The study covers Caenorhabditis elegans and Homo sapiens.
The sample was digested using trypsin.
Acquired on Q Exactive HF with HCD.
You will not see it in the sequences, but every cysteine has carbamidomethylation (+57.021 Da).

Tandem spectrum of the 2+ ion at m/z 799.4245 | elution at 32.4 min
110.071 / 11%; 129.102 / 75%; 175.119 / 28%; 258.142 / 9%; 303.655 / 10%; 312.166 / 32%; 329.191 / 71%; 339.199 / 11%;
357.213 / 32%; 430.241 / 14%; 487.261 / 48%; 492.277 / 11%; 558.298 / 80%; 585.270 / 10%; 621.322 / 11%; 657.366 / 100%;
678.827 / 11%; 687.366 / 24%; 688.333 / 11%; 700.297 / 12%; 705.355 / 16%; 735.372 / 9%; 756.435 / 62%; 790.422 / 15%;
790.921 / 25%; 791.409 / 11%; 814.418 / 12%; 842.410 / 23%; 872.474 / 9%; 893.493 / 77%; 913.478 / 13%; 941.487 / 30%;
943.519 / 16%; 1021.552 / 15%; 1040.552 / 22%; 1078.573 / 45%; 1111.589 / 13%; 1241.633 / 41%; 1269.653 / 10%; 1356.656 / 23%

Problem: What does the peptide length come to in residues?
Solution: Peptide length = 15 residues.

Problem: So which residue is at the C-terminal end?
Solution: R = arginine.

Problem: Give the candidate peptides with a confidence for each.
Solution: KLDYGQHVVAGTPGR
Estimated confidence: 99%

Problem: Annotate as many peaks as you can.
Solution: 110.071: imm. H, 175.119: y1, 312.166: y3-NH3, 329.191: y3, 339.199: b3-H2O, 357.213: b3, 430.241: y4, 487.261: y5, 558.298: y6, 621.322: y12 2+, 657.366: y7, 688.333: b6-NH3, 705.355: b6, 735.372: y14 2+, 756.435: y8, 790.422: p-H2O 2+, 790.921: p-H2O 2+ 13C, 814.418: a7, 842.410: b7, 893.493: y9, 941.487: b8, 1021.552: y10, 1040.552: b9, 1078.573: y11, 1111.589: b10, 1241.633: y12, 1269.653: b12, 1356.656: y13

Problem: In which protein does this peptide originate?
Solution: Eukaryotic initiation factor 4A-III (EIF4A3, P38919, Homo sapiens), residues 152 to 166.

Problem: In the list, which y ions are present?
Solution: y1, y3, y4, y5, y6, y7, y8, y9, y10, y11, y12, y13 and y14.

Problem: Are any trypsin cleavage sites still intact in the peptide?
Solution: The missed-cleavage count is 1, with no cut after K1.

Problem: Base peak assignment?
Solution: At m/z 657.366 the ion is y7, which denotes the last 7 residues (VAGTPGR), charge 1+.